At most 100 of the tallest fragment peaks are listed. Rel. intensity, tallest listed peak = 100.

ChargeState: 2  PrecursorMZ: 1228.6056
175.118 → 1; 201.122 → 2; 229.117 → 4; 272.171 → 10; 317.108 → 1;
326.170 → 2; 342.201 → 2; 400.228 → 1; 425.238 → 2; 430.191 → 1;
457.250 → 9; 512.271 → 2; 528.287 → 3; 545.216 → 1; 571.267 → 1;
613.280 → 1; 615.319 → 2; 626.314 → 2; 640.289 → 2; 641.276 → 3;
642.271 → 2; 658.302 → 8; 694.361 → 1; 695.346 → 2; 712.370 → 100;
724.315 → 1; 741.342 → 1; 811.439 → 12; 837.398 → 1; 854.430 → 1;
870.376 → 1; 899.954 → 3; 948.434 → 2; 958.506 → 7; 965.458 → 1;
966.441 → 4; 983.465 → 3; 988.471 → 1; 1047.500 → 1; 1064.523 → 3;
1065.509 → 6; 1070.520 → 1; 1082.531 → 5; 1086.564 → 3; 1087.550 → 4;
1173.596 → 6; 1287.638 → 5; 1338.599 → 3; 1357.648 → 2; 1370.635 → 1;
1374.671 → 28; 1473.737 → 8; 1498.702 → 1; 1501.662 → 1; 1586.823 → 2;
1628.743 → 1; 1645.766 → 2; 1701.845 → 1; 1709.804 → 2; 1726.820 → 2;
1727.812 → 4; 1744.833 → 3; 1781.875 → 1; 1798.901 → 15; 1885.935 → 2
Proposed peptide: no peptide assigned

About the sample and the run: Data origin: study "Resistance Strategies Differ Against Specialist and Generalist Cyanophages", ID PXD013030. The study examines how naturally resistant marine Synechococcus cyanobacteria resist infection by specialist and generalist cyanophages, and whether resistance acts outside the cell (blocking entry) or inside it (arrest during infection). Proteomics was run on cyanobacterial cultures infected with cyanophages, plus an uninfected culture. The sample: organism: Synechococcus; treatment: cyanophage infection. Digestion enzyme: trypsin. Fragmentation by HCD; spectra measured on Q Exactive.